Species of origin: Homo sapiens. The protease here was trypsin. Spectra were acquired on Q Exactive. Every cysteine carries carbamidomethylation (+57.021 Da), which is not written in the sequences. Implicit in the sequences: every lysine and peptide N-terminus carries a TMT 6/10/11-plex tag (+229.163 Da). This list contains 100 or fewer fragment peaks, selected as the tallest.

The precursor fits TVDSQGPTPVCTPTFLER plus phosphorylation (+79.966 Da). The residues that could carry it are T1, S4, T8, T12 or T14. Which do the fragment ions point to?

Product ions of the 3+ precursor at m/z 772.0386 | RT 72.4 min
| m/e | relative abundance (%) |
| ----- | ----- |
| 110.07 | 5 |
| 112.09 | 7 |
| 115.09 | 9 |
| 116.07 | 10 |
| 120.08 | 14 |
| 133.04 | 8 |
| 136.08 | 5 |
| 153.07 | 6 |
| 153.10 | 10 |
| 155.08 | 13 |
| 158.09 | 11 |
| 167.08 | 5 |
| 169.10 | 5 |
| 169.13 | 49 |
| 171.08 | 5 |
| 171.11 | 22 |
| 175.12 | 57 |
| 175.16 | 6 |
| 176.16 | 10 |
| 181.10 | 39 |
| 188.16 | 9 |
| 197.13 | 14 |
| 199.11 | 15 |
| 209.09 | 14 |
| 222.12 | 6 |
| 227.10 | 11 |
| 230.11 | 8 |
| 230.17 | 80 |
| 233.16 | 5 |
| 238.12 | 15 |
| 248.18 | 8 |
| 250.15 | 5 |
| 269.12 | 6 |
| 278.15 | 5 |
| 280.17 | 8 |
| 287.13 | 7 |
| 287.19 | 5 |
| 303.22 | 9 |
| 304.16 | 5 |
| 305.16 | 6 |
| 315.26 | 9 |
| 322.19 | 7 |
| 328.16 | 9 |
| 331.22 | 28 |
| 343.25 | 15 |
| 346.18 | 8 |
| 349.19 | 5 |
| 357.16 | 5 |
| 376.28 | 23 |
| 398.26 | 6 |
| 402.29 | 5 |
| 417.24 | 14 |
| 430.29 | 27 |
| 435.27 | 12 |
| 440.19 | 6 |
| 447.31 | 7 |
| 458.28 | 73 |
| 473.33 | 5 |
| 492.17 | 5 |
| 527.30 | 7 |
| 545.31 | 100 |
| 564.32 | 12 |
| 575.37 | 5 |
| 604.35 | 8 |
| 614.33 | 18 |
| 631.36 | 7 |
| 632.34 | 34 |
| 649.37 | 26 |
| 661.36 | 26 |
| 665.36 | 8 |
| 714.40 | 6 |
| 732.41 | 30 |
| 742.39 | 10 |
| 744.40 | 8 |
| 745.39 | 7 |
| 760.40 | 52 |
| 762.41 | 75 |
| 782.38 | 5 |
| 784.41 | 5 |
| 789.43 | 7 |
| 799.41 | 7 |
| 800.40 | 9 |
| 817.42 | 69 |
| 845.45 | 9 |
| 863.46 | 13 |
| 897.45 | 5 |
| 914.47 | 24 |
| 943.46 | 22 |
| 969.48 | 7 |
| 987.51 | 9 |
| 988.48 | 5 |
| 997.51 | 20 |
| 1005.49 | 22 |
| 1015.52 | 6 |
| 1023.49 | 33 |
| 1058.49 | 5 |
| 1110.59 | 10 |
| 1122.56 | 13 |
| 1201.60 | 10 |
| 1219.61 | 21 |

So it is T8: TVDSQGPT[+79.9663]PVCTPTFLER. T8, not S4, is consistent with b4 at 632.34, b5 at 760.40 and b6 at 817.42. For y8 at 1023.49, y9 at 1122.56 and y10 at 1219.61, T8 gives a match and placement on T12 gives none. y6 at 762.41, y8 at 1023.49 and y10 at 1219.61 can be matched with the modification on T8, but not with it on T14.

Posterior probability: 0.99
Annotation: y1 at 175.12; y2 at 304.16; y3 at 417.24; y4 at 564.32; y5 at 665.36; y6 at 762.41; y7 at 863.46; y8 at 1023.49; y9 at 1122.56; y10 at 1219.61; b1 at 331.22; b2 at 430.29; b3 at 545.31; b4 at 632.34; b5 at 760.40; b6 at 817.42; b7 at 914.47; y1-NH3 at 158.09; y2-NH3 at 287.13; y6-H2O at 744.40; y6-NH3 at 745.39; y7-H2O at 845.45; y8-H2O at 1005.49; y10-H2O at 1201.60; y17-H3PO4²⁺ at 943.46; b3-H2O at 527.30; b4-H2O at 614.33; b5-H2O at 742.39; b6-H2O at 799.41; b6-NH3 at 800.40; b7-NH3 at 897.45; b8-H3PO4 at 997.51; a1 at 303.22; a2 at 402.29; a4 at 604.35; a5 at 732.41; a6 at 789.43; int. GP at 155.08; int. PV-CO at 169.13; int. TP-CO at 171.11; int. TP-H2O at 181.10; int. PV at 197.13; int. TP at 199.11; int. PTF-H2O at 328.16; int. PTF at 346.18; int. PVC at 357.16; immonium R-NH3 at 112.09; immonium F at 120.08; immonium C(cam) at 133.04; tag ion at 230.17